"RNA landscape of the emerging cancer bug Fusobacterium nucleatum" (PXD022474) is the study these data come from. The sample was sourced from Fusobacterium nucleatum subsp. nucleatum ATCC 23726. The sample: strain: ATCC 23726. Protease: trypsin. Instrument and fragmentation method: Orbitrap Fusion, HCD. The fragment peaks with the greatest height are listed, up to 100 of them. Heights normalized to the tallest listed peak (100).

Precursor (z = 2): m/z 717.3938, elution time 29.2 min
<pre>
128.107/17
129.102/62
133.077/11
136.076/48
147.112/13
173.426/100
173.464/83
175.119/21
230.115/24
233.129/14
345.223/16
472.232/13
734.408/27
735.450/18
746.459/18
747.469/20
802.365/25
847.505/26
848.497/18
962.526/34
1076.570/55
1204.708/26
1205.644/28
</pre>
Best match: TQKNDIFEIGLR
Match probability: 99%
Monoisotopic mass: 1432.7674 Da
Error: +3.9 ppm
Cleavages seen: 7 of 11
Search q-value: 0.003
Taxon: Fusobacterium nucleatum
Peak labels:
* 175.119 = y1
* 345.223 = y3
* 734.408 = y6
* 847.505 = y7
* 962.526 = y8
* 1076.570 = y9
* 230.115 = b2